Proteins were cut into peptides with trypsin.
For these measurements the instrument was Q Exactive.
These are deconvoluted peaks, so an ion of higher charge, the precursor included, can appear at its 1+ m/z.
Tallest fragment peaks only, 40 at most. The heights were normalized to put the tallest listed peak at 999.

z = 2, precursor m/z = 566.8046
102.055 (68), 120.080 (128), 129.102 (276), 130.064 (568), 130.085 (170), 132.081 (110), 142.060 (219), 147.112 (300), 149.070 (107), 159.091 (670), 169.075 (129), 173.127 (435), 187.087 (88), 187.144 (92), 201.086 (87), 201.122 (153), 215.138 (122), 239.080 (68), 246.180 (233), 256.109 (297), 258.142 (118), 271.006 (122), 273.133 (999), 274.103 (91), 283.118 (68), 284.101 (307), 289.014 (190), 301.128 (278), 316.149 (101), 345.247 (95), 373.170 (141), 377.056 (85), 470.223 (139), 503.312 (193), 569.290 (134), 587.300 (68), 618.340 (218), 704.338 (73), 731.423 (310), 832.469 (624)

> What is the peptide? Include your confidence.
NWTLDTGVVK
How sure: near certain, 99%

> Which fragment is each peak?
y1-18 (129.102), y1-17 (130.085), y1 (147.112), W immonium (159.091), internal TL-28 (187.144), internal TL (215.138), y2 (246.180), internal TGV (258.142), a2 (273.133), internal DTG (274.103), b2-18 (283.118), b2-17 (284.101), b2 (301.128), y3 (345.247), internal DTGV (373.170), y5 (503.312), y6 (618.340), y7 (731.423), y8 (832.469)

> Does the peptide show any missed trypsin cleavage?
None.